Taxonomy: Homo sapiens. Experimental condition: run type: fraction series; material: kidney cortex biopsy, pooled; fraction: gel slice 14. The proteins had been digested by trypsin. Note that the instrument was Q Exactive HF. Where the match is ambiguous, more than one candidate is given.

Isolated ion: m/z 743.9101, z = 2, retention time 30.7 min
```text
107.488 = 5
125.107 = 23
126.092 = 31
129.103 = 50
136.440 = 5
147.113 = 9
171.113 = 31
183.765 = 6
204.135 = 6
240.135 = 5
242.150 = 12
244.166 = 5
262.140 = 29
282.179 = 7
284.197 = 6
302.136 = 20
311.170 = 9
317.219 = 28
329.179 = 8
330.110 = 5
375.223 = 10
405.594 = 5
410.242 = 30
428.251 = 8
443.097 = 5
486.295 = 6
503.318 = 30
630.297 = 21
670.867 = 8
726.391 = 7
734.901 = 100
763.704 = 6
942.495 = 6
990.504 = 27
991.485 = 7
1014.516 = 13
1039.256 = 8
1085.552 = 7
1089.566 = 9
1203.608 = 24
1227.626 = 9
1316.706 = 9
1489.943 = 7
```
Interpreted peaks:
y1 +K: 147.113
y2 +D: 262.140
y3 +I: 375.223
y4 +K: 503.318
y8: 990.504
y9 +V: 1089.566
y10 +N: 1203.608
y11 +L: 1316.706
b1 +(+42.01)-K: 171.113
b2 +L: 284.197
y1-H2O: 129.103
y4-NH3: 486.295
prec-H2O²⁺: 734.901
int LNVT: 428.251
What it could be:
  (+42.01)-KLNVTEQEKIDK - 0.85
Modified residues: acetylation on the N-terminus | Elemental formula: C64H111N17O23 | Precursor error: +1.2 ppm | Backbone bonds with an ion: 8 of 11 | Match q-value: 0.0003 | Protein's organism: Homo sapiens | Observed mass: 1485.806 Da